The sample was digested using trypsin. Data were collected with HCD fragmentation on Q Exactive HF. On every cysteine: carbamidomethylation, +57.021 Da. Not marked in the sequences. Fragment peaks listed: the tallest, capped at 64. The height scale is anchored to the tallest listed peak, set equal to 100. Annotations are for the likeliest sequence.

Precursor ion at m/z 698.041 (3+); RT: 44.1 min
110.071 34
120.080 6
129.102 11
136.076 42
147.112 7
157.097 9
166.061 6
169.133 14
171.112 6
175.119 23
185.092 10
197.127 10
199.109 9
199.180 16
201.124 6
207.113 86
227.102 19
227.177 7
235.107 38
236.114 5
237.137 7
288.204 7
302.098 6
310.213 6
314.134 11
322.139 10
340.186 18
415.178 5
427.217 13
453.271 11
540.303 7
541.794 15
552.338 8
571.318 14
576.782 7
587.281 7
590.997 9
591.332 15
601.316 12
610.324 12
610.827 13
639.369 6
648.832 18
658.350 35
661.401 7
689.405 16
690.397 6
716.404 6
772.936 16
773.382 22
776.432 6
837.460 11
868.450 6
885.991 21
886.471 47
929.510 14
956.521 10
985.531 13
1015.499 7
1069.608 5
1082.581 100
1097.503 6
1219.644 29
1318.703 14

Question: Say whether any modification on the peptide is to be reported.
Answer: No modifications to list.

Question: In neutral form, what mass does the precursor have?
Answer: Neutral mass: 2091.101 Da; formula: (m/z − 1.00728) × 3.

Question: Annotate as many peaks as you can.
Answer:
- 110.071: H immonium
- 136.076: Y immonium
- 157.097: internal-SP-CO
- 169.133: internal-PV-CO
- 171.112: internal-AV
- 175.119: y1
- 185.092: internal-SP
- 197.127: internal-PV
- 199.109: internal-PE-CO
- 199.180: internal-LI-CO
- 207.113: a2
- 227.102: internal-PE
- 227.177: internal-LI
- 235.107: b2
- 310.213: internal-PVL
- 314.134: internal-SPE
- 322.139: b3
- 340.186: internal-PEL
- 427.217: internal-SPEL
- 453.271: internal-PELI
- 541.794: y10++
- 552.338: internal-PELIV
- 571.318: y5
- 590.997: y16+++
- 591.332: y16+++ isotope
- 601.316: y11-H2O++
- 610.324: y11++
- 610.827: y11++ isotope
- 658.350: y6
- 716.404: y13++
- 772.936: y14++
- 773.382: y7
- 837.460: y15++
- 868.450: y8-H2O
- 885.991: y16++
- 886.471: y8
- 929.510: y17++
- 985.531: y9
- 1082.581: y10
- 1219.644: y11
- 1318.703: y12

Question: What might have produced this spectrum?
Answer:
#1 AYSPELIVHPVLDSPEAVR, 99%